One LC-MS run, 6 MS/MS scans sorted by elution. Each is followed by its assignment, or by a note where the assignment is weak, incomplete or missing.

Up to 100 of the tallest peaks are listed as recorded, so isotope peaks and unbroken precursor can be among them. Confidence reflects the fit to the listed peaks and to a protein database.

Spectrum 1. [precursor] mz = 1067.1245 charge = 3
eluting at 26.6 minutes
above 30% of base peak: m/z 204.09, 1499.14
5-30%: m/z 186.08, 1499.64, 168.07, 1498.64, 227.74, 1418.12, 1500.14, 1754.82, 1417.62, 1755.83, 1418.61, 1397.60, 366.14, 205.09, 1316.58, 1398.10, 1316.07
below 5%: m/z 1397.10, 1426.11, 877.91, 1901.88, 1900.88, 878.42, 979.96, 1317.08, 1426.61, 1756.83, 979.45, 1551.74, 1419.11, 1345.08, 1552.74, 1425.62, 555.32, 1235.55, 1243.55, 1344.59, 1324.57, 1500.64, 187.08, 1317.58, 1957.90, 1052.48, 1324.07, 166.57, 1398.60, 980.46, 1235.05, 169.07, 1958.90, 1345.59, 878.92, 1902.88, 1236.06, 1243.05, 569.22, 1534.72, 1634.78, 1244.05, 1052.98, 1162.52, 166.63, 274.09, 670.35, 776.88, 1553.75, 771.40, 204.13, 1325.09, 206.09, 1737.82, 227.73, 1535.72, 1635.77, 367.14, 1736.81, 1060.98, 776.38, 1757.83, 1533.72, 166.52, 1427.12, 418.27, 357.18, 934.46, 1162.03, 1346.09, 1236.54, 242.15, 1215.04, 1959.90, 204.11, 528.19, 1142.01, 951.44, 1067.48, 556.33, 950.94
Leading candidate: no confident match

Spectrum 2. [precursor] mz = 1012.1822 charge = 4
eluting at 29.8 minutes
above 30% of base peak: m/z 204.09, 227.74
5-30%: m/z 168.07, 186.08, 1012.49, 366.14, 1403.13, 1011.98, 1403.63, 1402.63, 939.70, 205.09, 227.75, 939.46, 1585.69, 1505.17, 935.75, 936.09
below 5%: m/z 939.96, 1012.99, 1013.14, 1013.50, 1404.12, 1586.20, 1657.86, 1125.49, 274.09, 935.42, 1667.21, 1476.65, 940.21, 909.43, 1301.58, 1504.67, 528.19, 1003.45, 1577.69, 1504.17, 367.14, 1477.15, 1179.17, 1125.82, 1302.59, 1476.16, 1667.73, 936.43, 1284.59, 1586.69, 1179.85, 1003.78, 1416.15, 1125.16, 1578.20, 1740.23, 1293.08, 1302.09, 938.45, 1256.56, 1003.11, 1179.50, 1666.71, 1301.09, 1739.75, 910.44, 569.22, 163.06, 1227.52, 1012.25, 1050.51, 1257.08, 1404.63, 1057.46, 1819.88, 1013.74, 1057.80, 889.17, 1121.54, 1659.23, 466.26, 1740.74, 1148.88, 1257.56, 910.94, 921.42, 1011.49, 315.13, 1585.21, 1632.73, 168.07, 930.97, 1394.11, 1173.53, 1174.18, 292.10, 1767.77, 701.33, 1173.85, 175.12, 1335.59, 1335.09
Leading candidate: ILDQAC(cam)GTDNQTYASSC(cam)HLFATK, glycosylated (about 1445 Da of glycan, composition uncertain)
Confidence: probable
Fragment assignments:
204.09	oxonium HexNAc
168.07	oxonium HexNAc-2H2O
186.08	oxonium HexNAc-H2O
366.14	oxonium HexHexNAc
1403.13	Y1++ 13C
1403.63	Y1++ 13C2
1402.63	Y1++
205.09	oxonium HexNAc 13C
1505.17	Y2++ 13C2
935.75	Y1+++ 13C
936.09	Y1+++ 13C2
1404.12	Y1++ 13C3
935.42	Y1+++
1301.58	Y0++ 13C
1504.67	Y2++ 13C
528.19	oxonium Hex2HexNAc
1003.45	Y2+++ 13C
1504.17	Y2++
367.14	oxonium HexHexNAc 13C
1302.59	Y0++ 13C3
936.43	Y1+++ 13C3
1284.59	y11
1003.78	Y2+++ 13C2
1302.09	Y0++ 13C2
1003.11	Y2+++
1301.09	Y0++
1050.51	y9
1057.46	y19-H2O++
1121.54	y10
466.26	y4
315.13	int DQA
1585.21	Y3++
701.33	b6

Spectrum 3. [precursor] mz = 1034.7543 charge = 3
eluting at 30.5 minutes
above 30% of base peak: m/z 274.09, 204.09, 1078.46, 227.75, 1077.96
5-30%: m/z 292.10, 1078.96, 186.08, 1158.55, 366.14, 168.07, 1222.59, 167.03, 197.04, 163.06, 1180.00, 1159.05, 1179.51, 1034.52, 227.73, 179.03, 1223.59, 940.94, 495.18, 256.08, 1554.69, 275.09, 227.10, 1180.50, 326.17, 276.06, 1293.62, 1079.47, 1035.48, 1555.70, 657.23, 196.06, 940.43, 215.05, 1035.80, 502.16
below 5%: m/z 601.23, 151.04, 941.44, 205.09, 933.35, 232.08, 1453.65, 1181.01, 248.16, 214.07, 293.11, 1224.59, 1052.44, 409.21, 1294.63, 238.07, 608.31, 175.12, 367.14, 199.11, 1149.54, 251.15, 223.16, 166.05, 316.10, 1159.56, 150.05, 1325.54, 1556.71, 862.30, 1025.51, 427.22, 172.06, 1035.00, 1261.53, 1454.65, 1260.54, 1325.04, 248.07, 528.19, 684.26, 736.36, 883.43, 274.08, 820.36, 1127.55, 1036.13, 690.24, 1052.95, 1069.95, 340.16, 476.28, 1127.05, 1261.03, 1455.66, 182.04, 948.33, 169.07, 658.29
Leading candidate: DC(cam)PEVTC(cam)APNQFQC(cam)SITK, carrying O-linked sugar of composition HexNAc1Hex1NeuAc2 (+947.323 Da) at an undetermined site
Confidence: probable
Fragment assignments:
274.09	oxonium NeuAc-H2O
204.09	oxonium HexNAc
1078.46	Y0++ 13C
1077.96	Y0++
292.10	oxonium NeuAc
1078.96	Y0++ 13C2
186.08	oxonium HexNAc-H2O
366.14	oxonium HexHexNAc
168.07	oxonium HexNAc-2H2O
1222.59	y10
1180.00	Y1++ 13C
1179.51	Y1++
1223.59	y10 13C
940.94	y16++ 13C
1554.69	y13
275.09	oxonium NeuAc-H2O 13C
227.10	int PE
1180.50	Y1++ 13C2
326.17	int PEV
276.06	b2
1293.62	y11
1079.47	Y0++ 13C3
1555.70	y13 13C
657.23	oxonium HexHexNAcNeuAc
940.43	y16++
502.16	b4
601.23	b5
941.44	y16++ 13C2
205.09	oxonium HexNAc 13C
933.35	b8
1453.65	y12
1181.01	Y1++ 13C3
248.16	y2
293.11	oxonium NeuAc 13C
1224.59	y10 13C2
1294.63	y11 13C
608.31	y5
367.14	oxonium HexHexNAc 13C
199.11	int PE-CO
1556.71	y13 13C2
862.30	b7
427.22	int PEVT
1454.65	y12 13C
248.07	a2
684.26	b6-H2O
736.36	y6
883.43	y7
340.16	int PNQ
1455.66	y12 13C2
169.07	oxonium HexNAc-2H2O 13C

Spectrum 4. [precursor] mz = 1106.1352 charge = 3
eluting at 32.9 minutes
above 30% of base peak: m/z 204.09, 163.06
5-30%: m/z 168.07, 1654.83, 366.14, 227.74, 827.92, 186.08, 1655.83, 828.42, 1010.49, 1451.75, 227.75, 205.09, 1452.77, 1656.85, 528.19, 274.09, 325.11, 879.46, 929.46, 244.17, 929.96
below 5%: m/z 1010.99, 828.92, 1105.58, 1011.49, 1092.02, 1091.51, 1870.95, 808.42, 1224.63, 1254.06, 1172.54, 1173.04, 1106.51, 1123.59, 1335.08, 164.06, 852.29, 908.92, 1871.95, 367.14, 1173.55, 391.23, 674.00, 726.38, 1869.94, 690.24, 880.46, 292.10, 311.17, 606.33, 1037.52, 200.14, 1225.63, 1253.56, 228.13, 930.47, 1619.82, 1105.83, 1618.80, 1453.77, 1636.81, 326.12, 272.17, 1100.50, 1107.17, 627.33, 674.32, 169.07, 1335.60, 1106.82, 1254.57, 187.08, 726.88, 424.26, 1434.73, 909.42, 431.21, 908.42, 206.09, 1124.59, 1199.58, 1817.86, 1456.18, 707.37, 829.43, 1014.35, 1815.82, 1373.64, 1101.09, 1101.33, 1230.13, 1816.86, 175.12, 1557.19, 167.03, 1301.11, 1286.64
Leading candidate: NLTLMATTSQFPK carrying about 1865 Da of N-glycan of unsettled composition
Confidence: probable
Fragment assignments:
204.09	oxonium HexNAc
168.07	oxonium HexNAc-2H2O
1654.83	Y1
366.14	oxonium HexHexNAc
827.92	Y1++
186.08	oxonium HexNAc-H2O
1655.83	Y1 13C
828.42	Y1++ 13C
1010.49	y9
1451.75	Y0
205.09	oxonium HexNAc 13C
1452.77	Y0 13C
1656.85	Y1 13C2
528.19	oxonium Hex2HexNAc
879.46	y8
929.46	Y2++
244.17	y2
929.96	Y2++ 13C
828.92	Y1++ 13C2
1011.49	y9 13C
1092.02	Y4++ 13C
1091.51	Y4++
808.42	y7
1224.63	y11
1172.54	Y5++
1173.04	Y5++ 13C
1123.59	y10
367.14	oxonium HexHexNAc 13C
1173.55	Y5++ 13C2
391.23	y3
674.00	Y3+++
726.38	Y0++
880.46	y8 13C
311.17	b3-H2O
606.33	y5
200.14	a2
1225.63	y11 13C
228.13	b2
930.47	Y2++ 13C2
1453.77	Y0 13C2
674.32	Y3+++ 13C
169.07	oxonium HexNAc-2H2O 13C
187.08	oxonium HexNAc-H2O 13C
726.88	Y0++ 13C
424.26	b4-H2O
206.09	oxonium HexNAc 13C2
1124.59	y10 13C
707.37	y6
829.43	Y1++ 13C3

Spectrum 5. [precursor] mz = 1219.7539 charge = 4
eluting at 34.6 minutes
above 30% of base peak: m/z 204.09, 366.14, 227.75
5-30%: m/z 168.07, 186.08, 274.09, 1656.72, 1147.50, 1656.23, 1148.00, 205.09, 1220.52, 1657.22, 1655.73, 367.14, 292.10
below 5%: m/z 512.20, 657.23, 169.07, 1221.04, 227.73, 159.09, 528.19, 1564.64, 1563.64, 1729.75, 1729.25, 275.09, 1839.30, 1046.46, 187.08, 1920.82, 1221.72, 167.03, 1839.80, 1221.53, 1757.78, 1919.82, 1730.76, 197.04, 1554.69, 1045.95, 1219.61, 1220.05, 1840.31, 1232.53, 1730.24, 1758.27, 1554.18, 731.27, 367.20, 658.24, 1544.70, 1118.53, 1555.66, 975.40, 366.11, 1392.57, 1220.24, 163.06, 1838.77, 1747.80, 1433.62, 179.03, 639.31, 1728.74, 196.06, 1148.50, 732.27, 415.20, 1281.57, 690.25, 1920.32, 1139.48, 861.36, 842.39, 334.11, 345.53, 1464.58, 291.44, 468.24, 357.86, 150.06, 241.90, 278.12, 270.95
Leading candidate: not identified

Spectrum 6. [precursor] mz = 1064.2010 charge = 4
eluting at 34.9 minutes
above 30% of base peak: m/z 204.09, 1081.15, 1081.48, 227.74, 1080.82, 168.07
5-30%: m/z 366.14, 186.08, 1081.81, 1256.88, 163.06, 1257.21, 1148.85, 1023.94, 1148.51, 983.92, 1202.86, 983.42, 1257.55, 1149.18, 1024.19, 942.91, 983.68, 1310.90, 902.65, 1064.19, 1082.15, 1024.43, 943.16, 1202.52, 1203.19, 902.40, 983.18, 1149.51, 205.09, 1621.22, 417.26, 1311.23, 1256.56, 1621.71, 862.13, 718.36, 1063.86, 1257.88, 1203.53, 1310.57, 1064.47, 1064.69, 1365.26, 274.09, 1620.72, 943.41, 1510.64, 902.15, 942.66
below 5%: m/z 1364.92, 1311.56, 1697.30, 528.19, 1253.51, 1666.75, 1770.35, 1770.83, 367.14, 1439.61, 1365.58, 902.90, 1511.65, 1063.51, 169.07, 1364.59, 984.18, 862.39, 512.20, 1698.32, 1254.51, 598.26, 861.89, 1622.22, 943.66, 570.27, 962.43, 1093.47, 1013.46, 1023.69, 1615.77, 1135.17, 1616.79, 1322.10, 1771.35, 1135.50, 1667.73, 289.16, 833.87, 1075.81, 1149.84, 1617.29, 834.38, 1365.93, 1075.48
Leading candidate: IMESHPNGTFSAVGVASVC(cam)MEDWDNRK plus an N-glycan near 1216 Da; its composition is open
Confidence: probable
Fragment assignments:
204.09	oxonium HexNAc
1081.15	Y1+++ 13C
1081.48	Y1+++ 13C2
1080.82	Y1+++
168.07	oxonium HexNAc-2H2O
366.14	oxonium HexHexNAc
186.08	oxonium HexNAc-H2O
1081.81	Y1+++ 13C3
1148.85	Y2+++ 13C
1148.51	Y2+++
983.92	Y5++++ 13C3
1202.86	Y3+++ 13C
983.42	Y5++++ 13C
1149.18	Y2+++ 13C2
942.91	Y4++++ 13C
983.68	Y5++++ 13C2
1310.90	Y5+++ 13C
902.65	Y3++++ 13C2
943.16	Y4++++ 13C2
1202.52	Y3+++
1203.19	Y3+++ 13C2
902.40	Y3++++ 13C
983.18	Y5++++
1149.51	Y2+++ 13C3
205.09	oxonium HexNAc 13C
1621.22	Y1++ 13C
417.26	y3
1311.23	Y5+++ 13C2
1256.56	Y4+++
1621.71	Y1++ 13C2
718.36	y5
1203.53	Y3+++ 13C3
1310.57	Y5+++
1620.72	Y1++
943.41	Y4++++ 13C3
1510.64	y12
902.15	Y3++++
942.66	Y4++++
1311.56	Y5+++ 13C3
528.19	oxonium Hex2HexNAc
1253.51	y9
1666.75	y14
367.14	oxonium HexHexNAc 13C
1439.61	y11
902.90	Y3++++ 13C3
1511.65	y12 13C
169.07	oxonium HexNAc-2H2O 13C
1254.51	y9 13C
598.26	b5
1622.22	Y1++ 13C3
570.27	a5
962.43	y7
1093.47	y8
833.87	y14++
834.38	y14++ 13C

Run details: Digestion was done with trypsin. Spectra were acquired by HCD fragmentation.